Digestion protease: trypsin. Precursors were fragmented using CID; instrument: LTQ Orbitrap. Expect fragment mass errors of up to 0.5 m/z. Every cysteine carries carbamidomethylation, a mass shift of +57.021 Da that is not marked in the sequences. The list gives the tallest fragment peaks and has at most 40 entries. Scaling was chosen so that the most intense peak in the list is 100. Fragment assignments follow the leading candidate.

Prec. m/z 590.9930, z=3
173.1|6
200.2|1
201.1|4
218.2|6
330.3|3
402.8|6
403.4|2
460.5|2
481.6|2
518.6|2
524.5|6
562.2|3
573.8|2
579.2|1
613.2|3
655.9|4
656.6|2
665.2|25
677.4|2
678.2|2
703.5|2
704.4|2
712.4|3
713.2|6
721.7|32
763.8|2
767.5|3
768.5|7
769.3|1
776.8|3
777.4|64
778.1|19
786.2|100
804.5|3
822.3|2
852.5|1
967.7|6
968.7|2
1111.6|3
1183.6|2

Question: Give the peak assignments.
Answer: y2 +AK 218.2, y7 804.5, y7^2+ 402.8, y12^2+ 665.2, y13^2+ +L 721.7, y14^2+ +E 786.2, y14^3+ 524.5, y15^3+ +L 562.2, b8 852.5, b9 +D 967.7, b11 +SE 1183.6, b14^2+ +KIE 777.4, y12-18^2+ 655.9, b14-18^2+ 768.5, a2 173.1, b9 isotope 968.7

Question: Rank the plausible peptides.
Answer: SLELPRGVDSEKIEAK
Est. probability: 99%

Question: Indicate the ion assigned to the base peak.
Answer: What appears at m/z 786.2 is y14^2+, namely the last 14 residues (ELPRGVDSEKIEAK), charge 2+.

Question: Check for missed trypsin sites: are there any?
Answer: Missed cleavage count: 2; located after R6 and K12.

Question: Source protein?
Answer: Hsp20/alpha crystallin family protein (ELI03_15045, A0A4Q8Y0Z9, Rhizobium leguminosarum), residues 148 to 163 (shared; other genes: 5).